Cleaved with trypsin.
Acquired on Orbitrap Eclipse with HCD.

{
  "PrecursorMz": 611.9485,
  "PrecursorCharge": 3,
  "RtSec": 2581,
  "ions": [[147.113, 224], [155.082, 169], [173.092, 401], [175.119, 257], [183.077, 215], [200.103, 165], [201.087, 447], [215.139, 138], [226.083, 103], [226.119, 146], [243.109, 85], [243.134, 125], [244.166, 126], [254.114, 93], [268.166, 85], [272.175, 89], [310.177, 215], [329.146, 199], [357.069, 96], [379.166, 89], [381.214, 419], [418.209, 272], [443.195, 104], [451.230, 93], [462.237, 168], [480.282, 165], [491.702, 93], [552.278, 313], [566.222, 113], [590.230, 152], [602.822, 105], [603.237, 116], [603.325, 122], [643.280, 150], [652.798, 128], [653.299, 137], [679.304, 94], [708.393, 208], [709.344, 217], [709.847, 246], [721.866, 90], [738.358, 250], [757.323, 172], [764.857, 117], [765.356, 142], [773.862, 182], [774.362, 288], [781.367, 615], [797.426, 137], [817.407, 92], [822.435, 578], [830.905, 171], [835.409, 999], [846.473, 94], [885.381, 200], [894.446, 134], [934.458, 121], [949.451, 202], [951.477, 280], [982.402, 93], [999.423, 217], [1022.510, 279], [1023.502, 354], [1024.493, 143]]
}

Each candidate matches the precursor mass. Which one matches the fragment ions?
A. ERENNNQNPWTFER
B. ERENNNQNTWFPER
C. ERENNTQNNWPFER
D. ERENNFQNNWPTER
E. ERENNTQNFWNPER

Answer: A
How many b and y ions match? 15 for A, 11 for B, 5 for C, 3 for D and 3 for E.

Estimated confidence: 99%
Ion assignments: 175.119 (y1), 226.119 (y3^2+), 379.166 (b6^2+), 418.209 (y6^2+), 443.195 (b7^2+), 451.230 (y3), 491.702 (b8-17^2+), 552.278 (y4), 643.280 (b5), 653.299 (y10^2+), 738.358 (y5), 757.323 (b6), 817.407 (y6-18), 835.409 (y6), 885.381 (b7), 949.451 (y7), 982.402 (b8-17), 999.423 (b8)